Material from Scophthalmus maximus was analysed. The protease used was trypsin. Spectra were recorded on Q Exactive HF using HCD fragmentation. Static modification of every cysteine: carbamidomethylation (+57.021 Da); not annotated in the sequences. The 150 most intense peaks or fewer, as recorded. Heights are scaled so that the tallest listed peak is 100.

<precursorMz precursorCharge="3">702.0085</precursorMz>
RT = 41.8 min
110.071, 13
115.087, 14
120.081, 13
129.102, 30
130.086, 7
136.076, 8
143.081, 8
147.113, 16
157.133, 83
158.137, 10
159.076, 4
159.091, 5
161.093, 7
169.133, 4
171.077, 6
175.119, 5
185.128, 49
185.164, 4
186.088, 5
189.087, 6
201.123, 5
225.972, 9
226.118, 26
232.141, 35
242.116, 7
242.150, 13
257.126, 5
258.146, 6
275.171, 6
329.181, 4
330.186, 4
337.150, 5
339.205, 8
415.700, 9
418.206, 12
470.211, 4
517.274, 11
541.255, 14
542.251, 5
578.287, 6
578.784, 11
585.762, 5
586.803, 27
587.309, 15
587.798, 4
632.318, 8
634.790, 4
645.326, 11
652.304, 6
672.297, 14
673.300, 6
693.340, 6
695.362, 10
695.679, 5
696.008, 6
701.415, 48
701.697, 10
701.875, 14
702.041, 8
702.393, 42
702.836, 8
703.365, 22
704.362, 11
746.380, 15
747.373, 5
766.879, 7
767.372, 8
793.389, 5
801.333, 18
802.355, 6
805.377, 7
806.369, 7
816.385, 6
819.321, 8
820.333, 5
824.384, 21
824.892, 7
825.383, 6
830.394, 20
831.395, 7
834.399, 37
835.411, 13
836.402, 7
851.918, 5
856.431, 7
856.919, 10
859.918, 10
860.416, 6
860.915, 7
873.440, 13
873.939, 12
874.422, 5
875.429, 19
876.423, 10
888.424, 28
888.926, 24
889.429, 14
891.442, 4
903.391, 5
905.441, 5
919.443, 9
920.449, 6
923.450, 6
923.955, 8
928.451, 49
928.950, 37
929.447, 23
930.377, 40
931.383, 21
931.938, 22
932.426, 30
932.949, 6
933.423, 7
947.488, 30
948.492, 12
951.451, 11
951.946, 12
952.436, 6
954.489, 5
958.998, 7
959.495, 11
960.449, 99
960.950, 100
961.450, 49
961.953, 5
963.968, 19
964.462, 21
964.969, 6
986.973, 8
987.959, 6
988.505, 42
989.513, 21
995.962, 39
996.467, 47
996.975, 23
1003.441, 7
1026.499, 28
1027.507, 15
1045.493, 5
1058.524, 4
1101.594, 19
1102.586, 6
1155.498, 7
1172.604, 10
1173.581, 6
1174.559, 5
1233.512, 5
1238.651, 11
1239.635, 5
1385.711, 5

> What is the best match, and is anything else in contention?
LAGSGADM[Oxidation]FHIIETQVADGR
Confidence: 99%

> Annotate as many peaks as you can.
mz,ion
175.119,y1+
232.141,y2+
418.206,y4+
517.274,y5+
645.326,y6+
746.380,y7+
875.429,y8+
988.505,y9+
1101.594,y10+
1238.651,y11+
1385.711,y12+
766.879,y13++
824.384,y14++
859.918,y15++
888.424,y16++
931.938,y17++
960.449,y18++
995.962,y19++
185.128,b2+
242.150,b3+
329.181,b4+
1003.441,b10+
928.451,y18-CH4SO++
951.451,y18-H2O++
963.968,y19-CH4SO++
986.973,y19-H2O++
157.133,a2+
110.071,Imm-H
120.081,Imm-F
158.137,a2+ isotope
824.892,y14++ isotope
860.416,y15++ isotope
860.915,y15++ 2nd isotope
888.926,y16++ isotope
889.429,y16++ 2nd isotope
928.950,y18-CH4SO++ isotope
929.447,y18-CH4SO++ 2nd isotope
951.946,y18-H2O++ isotope
960.950,y18++ isotope
961.450,y18++ 2nd isotope
961.953,y18++ 3rd isotope
964.462,y19-CH4SO++ isotope
964.969,y19-CH4SO++ 2nd isotope
989.513,y9+ isotope
996.467,y19++ isotope
996.975,y19++ 2nd isotope
Probably co-isolated: GGHFAAMEEPQLMAEDIQK (3+, m/z 701.33): y1+ 147.113, y2+ 275.171, b6+ 541.255, b7+ 672.297, y6+ 703.365, b8+ 801.333, y7+ 834.399, b9+ 930.377, y8+ 947.488, y10+ 1172.604